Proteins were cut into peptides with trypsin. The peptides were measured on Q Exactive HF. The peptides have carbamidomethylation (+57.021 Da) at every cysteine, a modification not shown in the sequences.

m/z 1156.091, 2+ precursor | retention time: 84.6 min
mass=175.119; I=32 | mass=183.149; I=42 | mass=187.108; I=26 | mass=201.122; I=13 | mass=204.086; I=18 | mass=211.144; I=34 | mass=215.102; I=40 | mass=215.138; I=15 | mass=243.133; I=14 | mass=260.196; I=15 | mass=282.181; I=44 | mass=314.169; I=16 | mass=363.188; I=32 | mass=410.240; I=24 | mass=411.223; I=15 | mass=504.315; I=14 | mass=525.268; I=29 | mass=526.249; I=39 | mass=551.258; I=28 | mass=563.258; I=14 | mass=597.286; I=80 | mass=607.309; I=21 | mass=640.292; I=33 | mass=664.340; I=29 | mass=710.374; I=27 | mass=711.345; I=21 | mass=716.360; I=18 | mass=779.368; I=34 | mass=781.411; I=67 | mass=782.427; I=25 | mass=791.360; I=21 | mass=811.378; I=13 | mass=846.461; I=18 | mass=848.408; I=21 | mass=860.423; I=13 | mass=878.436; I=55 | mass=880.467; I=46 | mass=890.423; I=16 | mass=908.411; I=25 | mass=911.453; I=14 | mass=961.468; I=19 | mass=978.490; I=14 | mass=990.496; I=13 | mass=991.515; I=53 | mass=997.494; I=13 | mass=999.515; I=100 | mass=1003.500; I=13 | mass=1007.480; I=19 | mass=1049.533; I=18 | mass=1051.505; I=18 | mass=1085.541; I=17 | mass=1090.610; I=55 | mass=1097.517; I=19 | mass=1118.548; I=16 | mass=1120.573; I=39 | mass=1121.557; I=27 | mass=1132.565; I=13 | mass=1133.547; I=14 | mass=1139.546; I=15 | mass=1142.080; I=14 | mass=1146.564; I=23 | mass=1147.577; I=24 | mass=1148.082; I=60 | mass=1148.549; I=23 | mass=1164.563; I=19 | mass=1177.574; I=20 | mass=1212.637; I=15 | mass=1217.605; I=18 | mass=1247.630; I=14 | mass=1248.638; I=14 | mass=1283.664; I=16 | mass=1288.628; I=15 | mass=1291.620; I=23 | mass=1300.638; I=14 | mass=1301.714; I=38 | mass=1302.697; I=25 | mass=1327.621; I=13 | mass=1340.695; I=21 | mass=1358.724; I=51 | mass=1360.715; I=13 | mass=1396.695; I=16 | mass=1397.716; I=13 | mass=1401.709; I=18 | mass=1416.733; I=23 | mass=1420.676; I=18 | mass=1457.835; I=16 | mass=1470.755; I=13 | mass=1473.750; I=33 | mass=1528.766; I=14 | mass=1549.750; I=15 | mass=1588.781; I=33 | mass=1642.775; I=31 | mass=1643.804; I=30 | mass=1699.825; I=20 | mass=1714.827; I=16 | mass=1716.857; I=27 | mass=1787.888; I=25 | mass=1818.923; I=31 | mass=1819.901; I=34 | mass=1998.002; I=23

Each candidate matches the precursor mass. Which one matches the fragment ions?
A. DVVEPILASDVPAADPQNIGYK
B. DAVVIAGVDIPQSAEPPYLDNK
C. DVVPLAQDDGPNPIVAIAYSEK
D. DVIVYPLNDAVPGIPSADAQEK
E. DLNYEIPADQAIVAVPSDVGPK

Best fit: C
Series b and y, matched ions: 4 for A, 1 for B, 18 for C, 2 for D and 1 for E.

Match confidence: 99%
Peak assignments:
- 363.19: y3
- 526.25: y4
- 597.29: y5
- 710.37: y6
- 781.41: y7
- 880.47: y8
- 1090.61: y10
- 1301.71: y12
- 1358.72: y13
- 1473.75: y14
- 1588.78: y15
- 1716.86: y16
- 1787.89: y17
- 1998.00: y19
- 999.52: y19^2
- 215.10: b2
- 314.17: b3
- 411.22: b4
- 1340.70: y13-18
- 1699.83: y16-17
- 990.50: y19-18^2
- 1300.64: b13-18
- 187.11: a2
- 1147.58: prec-17^2
- 282.18: internal PLA
- 410.24: internal PLAQ
- 525.27: internal PLAQD
- 640.29: internal PLAQDD
- 1148.08: prec-17^2 13C